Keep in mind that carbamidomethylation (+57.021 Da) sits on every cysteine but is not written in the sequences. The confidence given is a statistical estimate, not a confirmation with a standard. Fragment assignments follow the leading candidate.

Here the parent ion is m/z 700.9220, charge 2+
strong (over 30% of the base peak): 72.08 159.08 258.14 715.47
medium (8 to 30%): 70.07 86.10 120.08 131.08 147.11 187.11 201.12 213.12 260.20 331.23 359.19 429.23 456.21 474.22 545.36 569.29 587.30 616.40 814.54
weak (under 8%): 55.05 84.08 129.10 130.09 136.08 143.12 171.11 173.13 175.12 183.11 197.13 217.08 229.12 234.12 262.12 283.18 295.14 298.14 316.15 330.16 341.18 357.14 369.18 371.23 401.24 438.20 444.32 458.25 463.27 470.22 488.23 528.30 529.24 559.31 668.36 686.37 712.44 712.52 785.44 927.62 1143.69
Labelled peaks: 147.11 -> y1; 260.20 -> y2; 331.23 -> y3; 444.32 -> y4; 545.36 -> y5; 616.40 -> y6; 715.47 -> y7; 814.54 -> y8; 927.62 -> y9; 1143.69 -> y11; 159.08 -> b2; 258.14 -> b3; 359.19 -> b4; 474.22 -> b5; 587.30 -> b6; 686.37 -> b7; 785.44 -> b8; 129.10 -> y1-H2O; 130.09 -> y1-NH3; 341.18 -> b4-H2O; 456.21 -> b5-H2O; 569.29 -> b6-H2O; 668.36 -> b7-H2O; 131.08 -> a2; 559.31 -> a6; 143.12 -> int. AV-CO; 171.11 -> int. AV; 173.13 -> int. VT-CO; 183.11 -> int. VT-H2O; 201.12 -> int. VT; 217.08 -> int. TD; 229.12 -> int. DL; 298.14 -> int. VTD-H2O; 316.15 -> int. VTD; 330.16 -> int. TDL; 371.23 -> int. VVAT; 429.23 -> int. VTDL; 72.08 -> V immonium; 84.08 -> K-NH3 immonium; 86.10 -> L/I immonium
Interpretation: SAVTDLVVATLALK
Estimated confidence: 99%
Lower-ranked matches: none
Elemental formula: C63H113N15O20
Monoisotopic mass: 1399.8286 Da
Backbone bonds with an ion: 12 of 13
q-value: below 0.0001

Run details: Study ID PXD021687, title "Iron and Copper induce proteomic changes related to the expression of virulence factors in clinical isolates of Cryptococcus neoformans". Species of origin: Cryptococcus neoformans VNI. The digest was prepared with trypsin. Source instrument: Q Exactive HF.